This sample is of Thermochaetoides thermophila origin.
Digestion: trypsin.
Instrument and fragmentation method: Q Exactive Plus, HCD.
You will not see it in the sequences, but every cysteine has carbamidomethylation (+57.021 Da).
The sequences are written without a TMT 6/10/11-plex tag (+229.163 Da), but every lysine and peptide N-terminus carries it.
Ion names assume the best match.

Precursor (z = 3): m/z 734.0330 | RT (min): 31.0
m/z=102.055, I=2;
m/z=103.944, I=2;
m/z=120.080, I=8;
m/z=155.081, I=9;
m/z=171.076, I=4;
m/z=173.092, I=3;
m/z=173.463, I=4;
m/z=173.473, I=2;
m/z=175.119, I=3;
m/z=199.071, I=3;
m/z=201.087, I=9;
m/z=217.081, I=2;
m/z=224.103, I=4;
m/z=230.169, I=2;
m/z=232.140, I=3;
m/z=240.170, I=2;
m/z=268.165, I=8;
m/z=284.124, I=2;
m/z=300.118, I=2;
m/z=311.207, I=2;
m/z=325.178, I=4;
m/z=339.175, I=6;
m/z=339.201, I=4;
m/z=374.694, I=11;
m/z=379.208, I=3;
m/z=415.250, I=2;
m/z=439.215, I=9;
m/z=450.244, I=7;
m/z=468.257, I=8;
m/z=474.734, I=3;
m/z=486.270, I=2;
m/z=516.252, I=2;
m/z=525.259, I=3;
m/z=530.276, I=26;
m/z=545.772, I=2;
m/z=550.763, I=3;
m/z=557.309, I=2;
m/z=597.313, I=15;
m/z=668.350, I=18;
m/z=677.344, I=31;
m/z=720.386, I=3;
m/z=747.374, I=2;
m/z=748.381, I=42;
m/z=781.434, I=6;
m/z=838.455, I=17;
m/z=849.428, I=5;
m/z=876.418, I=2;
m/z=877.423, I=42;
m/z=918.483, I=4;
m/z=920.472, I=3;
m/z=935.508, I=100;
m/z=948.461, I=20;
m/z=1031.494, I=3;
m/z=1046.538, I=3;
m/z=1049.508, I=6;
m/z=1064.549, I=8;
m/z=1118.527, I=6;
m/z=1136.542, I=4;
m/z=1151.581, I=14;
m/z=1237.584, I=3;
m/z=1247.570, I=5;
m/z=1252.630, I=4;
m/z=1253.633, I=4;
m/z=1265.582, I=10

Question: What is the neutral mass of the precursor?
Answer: 2199.077 Da, from (m/z − 1.00728) × 3.

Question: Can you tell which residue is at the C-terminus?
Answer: Arginine [R].

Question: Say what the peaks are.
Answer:
  175.119 y1
  232.140 y2
  379.208 y3
  450.244 y4
  597.313 y5
  668.350 y6
  781.434 y7
  838.455 y8
  935.508 y9
  468.257 y9^2
  1064.549 y10
  1151.581 y11
  1252.630 y12
  415.250 b2
  530.276 b3
  677.344 b4
  748.381 b5
  877.423 b6
  948.461 b7
  1049.508 b8
  1136.542 b9
  1265.582 b10
  918.483 y9-NH3
  1046.538 y10-H2O
  1031.494 b8-H2O
  1118.527 b9-H2O
  1247.570 b10-H2O
  720.386 a5
  849.428 a6
  1237.584 a10
  155.081 int PG
  173.092 int AT
  199.071 int SE-H2O
  201.087 int AE
  217.081 int SE
  268.165 int PGL
  284.124 int EPG
  339.201 int PGLA
  486.270 int PGLAF
  557.309 int PGLAFA
  102.055 immonium E
  120.080 immonium F
  230.169 tag ion
  1253.633 y12 iso1

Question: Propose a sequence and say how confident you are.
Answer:
1) GQDFAEATSEPGLAFAFGR, very high

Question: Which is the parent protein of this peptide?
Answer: Aspartic-type endopeptidase-like protein (CTHT_0016370, G0S288, Chaetomium thermophilum), residues 170 to 188.

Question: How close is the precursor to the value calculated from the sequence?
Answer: The error is -1.3 ppm relative to the theoretical m/z of 734.0339.

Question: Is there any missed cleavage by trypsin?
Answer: None present.